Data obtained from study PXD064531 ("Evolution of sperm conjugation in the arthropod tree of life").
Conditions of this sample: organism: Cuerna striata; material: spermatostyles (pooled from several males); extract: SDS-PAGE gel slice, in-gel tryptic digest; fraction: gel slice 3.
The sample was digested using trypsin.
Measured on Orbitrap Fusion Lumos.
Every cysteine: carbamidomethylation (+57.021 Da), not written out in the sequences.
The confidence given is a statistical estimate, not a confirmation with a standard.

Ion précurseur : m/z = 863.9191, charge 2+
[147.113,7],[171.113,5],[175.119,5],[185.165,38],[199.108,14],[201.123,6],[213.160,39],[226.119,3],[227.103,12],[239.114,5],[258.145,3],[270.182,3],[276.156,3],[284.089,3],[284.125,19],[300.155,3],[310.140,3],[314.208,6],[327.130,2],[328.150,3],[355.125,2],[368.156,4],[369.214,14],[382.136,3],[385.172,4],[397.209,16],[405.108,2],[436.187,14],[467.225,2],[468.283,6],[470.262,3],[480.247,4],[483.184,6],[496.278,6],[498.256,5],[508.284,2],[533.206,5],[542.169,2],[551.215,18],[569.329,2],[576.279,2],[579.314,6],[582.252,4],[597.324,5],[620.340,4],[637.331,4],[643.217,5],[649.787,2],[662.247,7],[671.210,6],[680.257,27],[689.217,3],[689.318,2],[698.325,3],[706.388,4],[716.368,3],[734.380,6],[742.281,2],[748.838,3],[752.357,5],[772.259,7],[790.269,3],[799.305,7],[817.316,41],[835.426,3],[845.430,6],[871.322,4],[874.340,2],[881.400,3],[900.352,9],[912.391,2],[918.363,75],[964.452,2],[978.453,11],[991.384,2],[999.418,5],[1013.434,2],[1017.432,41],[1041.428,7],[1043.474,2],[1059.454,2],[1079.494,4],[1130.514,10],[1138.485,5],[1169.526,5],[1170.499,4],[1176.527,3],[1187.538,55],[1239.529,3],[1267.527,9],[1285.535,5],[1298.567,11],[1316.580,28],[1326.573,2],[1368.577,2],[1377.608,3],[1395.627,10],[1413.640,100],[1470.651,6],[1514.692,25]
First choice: IVTPEGLVTHEDCEK
Conf.: near certain, 99%
Runners-up: none
PTMs: only the fixed ones
Elemental formula: C73H119N19O27S
Theoretical neutral mass: 1725.8244 Da
Matched intensity: 79%
Backbone bonds with an ion: 13 of 14
Measured neutral mass: 1725.824 Da
Peak annotations: 147.113 is y1, 276.156 is y2, 436.187 is y3, 551.215 is y4, 680.257 is y5, 817.316 is y6, 918.363 is y7, 1017.432 is y8, 1130.514 is y9, 1187.538 is y10, 1316.580 is y11, 1413.640 is y12, 1514.692 is y13, 213.160 is b2, 314.208 is b3, 597.324 is b6, 258.145 is y2-H2O, 533.206 is y4-H2O, 662.247 is y5-H2O, 799.305 is y6-H2O, 900.352 is y7-H2O, 999.418 is y8-H2O, 1169.526 is y10-H2O, 1298.567 is y11-H2O, 649.787 is y11-H2O(2+), 1395.627 is y12-H2O, 748.838 is y13-H2O(2+), 579.314 is b6-H2O, 637.331 is b12-H2O(2+), 185.165 is a2, 569.329 is a6, 171.113 is int GL, 199.108 is int TP, 201.123 is int VT, 227.103 is int PE, 239.114 is int TH, 270.182 is int GLV, 284.125 is int PEG, 300.155 is int EGL, 310.140 is int TPE-H2O, 328.150 is int TPE, 368.156 is int THE, 382.136 is int HED, 385.172 is int TPEG, 397.209 is int PEGL, 405.108 is int EDC, 467.225 is int VTHE, 483.184 is int THED, 496.278 is int PEGLV, 542.169 is int HEDC